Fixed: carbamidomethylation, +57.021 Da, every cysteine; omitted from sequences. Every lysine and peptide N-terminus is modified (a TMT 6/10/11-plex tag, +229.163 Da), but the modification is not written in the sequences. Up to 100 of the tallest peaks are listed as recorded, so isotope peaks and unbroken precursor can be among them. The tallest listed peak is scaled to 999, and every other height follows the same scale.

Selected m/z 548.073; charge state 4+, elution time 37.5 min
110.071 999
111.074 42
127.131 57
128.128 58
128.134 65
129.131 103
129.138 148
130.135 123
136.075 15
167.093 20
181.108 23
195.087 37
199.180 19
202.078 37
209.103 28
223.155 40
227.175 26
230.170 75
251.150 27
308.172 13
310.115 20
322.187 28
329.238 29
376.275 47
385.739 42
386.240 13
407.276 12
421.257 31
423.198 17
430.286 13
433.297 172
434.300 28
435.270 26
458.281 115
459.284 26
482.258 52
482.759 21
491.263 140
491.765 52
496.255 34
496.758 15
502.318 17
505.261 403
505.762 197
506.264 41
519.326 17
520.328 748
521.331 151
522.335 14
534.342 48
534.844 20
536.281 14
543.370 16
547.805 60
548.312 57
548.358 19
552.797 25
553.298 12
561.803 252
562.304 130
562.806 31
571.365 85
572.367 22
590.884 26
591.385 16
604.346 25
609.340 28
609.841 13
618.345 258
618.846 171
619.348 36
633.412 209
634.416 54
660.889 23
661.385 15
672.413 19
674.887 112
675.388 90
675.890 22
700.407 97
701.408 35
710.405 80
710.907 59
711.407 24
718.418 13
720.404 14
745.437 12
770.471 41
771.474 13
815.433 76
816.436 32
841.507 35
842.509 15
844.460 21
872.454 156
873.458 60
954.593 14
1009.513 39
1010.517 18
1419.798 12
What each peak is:
| m/z | ion |
|---|---|
| 376.275 | y1 |
| 433.297 | y2 |
| 520.328 | y3 |
| 633.412 | y4 |
| 770.471 | y5 |
| 385.739 | y5++ |
| 841.507 | y6 |
| 421.257 | y6++ |
| 954.593 | y7 |
| 534.342 | y8++ |
| 590.884 | y9++ |
| 745.437 | y12++ |
| 329.238 | b1 |
| 458.281 | b2 |
| 571.365 | b3 |
| 700.407 | b4 |
| 815.433 | b5 |
| 872.454 | b6 |
| 1009.513 | b7 |
| 505.261 | b7++ |
| 561.803 | b8++ |
| 618.345 | b9++ |
| 674.887 | b10++ |
| 1419.798 | b11 |
| 710.405 | b11++ |
| 502.318 | y3-H2O |
| 496.255 | b7-H2O++ |
| 552.797 | b8-H2O++ |
| 609.340 | b9-H2O++ |
| 430.286 | a2 |
| 543.370 | a3 |
| 672.413 | a4 |
| 844.460 | a6 |
| 167.093 | int GH-CO |
| 181.108 | int AH-CO |
| 195.087 | int GH |
| 199.180 | int IL-CO |
| 209.103 | int AH |
| 223.155 | int HI-CO |
| 227.175 | int IL |
| 251.150 | int HI |
| 308.172 | int GHI |
| 310.115 | int N[Deamidated]GH |
| 322.187 | int IAH |
| 423.198 | int N[Deamidated]GHI |
| 435.270 | int LIAH |
| 110.071 | Imm-H |
| 230.170 | tag ion |
| 127.131 | reporter |
| 128.128 | reporter |
| 128.134 | reporter |
| 129.131 | reporter |
| 129.138 | reporter |
| 130.135 | reporter |
| 111.074 | Imm-H 13C |
| 386.240 | y5++ 13C |
| 434.300 | y2 13C |
| 459.284 | b2 13C |
| 496.758 | b7-H2O++ 13C |
| 505.762 | b7++ 13C |
| 506.264 | b7++ 13C2 |
| 521.331 | y3 13C |
| 522.335 | y3 13C2 |
| 534.844 | y8++ 13C |
| 553.298 | b8-H2O++ 13C |
| 562.304 | b8++ 13C |
| 562.806 | b8++ 13C2 |
| 572.367 | b3 13C |
| 591.385 | y9++ 13C |
| 609.841 | b9-H2O++ 13C |
| 618.846 | b9++ 13C |
| 619.348 | b9++ 13C2 |
| 634.416 | y4 13C |
| 675.388 | b10++ 13C |
| 675.890 | b10++ 13C2 |
| 701.408 | b4 13C |
| 710.907 | b11++ 13C |
| 711.407 | b11++ 13C2 |
| 771.474 | y5 13C |
| 816.436 | b5 13C |
| 842.509 | y6 13C |
| 873.458 | b6 13C |
| 1010.517 | b7 13C |
Proposed sequence: VELEN[Deamidated]GHILIAHISGK
How sure: 99%
Mods: deamidation on N5
Chemical formula: C93[13C]8H167N23[15N]2O28
Share of listed intensity explained: 92%
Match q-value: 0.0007
From protein: Translation initiation factor IF-1 (infA, A0A1Z3W7F6)
Residues: 24-39
Precursor neutral mass: 2188.263 Da

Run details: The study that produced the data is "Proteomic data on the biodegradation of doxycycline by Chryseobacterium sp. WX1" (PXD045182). The sample was sourced from Chryseobacterium sp. P567. Recorded for this sample: strain: WX1; material: cells; time: 24 h; medium: doxycycline degradation medium. Proteins were cut into peptides with trypsin. The fragmentation method was HCD, and the measurements were made on Orbitrap Exploris 480.